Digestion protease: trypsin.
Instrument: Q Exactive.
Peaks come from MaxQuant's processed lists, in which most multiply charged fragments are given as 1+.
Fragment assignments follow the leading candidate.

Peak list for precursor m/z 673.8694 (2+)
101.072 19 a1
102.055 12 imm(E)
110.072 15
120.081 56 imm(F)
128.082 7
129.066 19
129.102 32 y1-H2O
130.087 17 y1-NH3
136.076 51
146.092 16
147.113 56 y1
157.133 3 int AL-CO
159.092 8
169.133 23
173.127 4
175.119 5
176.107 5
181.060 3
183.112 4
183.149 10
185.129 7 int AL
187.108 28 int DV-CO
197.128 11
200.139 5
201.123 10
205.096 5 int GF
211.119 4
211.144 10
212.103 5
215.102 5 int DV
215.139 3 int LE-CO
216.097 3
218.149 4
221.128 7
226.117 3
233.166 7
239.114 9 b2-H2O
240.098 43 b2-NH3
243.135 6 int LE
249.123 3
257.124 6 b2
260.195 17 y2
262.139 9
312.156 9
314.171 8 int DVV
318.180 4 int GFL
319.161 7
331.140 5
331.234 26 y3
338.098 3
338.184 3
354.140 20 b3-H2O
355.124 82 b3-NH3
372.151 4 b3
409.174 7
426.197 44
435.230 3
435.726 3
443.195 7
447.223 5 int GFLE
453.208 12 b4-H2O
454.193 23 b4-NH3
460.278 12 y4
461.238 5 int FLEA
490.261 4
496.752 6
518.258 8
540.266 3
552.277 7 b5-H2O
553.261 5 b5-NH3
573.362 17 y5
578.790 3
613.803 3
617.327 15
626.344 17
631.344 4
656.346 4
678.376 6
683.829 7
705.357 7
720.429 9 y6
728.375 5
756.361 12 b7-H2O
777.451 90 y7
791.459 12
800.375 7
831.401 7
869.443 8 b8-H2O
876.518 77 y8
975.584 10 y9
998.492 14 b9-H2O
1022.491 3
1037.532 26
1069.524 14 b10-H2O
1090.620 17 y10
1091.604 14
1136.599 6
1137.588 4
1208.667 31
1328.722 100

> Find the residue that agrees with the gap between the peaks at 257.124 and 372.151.
The residue matching the gap of 115.027 is aspartate (D), residue mass 115.027.

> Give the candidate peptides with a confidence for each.
QQDVVGFLEALK (confidence 99%)

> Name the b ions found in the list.
b2 and b3.

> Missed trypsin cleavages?
No site was missed.

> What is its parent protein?
SH3 domain-binding glutamic acid-rich protein isoform X1 (sh3bgr, A0A8M2BH31), residues 20 to 31.

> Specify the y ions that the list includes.
y1, y2, y3, y4, y5, y6, y7, y8, y9 and y10.